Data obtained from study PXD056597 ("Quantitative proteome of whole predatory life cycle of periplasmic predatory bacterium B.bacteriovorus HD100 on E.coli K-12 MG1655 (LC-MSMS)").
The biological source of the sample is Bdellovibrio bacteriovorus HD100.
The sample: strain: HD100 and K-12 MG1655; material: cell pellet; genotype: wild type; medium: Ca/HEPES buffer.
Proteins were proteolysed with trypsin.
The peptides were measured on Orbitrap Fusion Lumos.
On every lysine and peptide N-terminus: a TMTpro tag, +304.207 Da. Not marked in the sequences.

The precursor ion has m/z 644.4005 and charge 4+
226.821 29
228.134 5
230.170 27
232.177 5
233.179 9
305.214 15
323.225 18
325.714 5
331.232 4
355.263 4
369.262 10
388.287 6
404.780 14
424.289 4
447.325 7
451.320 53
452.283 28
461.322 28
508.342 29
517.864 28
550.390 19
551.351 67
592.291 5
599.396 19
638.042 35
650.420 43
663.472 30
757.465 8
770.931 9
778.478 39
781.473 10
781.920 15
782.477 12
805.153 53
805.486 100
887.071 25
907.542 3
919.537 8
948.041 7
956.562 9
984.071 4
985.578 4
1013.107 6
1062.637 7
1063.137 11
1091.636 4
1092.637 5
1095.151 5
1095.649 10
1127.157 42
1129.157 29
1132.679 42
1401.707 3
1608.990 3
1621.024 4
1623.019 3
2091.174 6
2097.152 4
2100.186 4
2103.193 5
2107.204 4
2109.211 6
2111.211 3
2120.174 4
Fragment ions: cleaved tag 305.214; b1^2 369.262; b2^2 404.780; y1 451.320; b3^2 461.322; b4^2 517.864; y2 550.390; b5^2 599.396; b11^3 638.042; y3 663.472; y10^2 770.931; y5 907.542; y13^2 919.537; b11-17^2 948.041; b11^2 956.562; b12^2 1013.107; b13^2 1062.637; b13^2+i 1063.137
Sequence: KALLYSINREDLVK
ID confidence: 0.99
Not ruled out: n/a
Mods: only the fixed ones | Molecular formula: C99[13C]21H203N23[15N]6O31 | Calculated monoisotopic mass: 2573.5726 Da | Explained intensity: 29% | Protein: ABC transporter, substrate binding protein (appA, Q6ML31) | Observed mass: 2573.573 Da | Residues the ladder does not order: S6-R9, E10-D11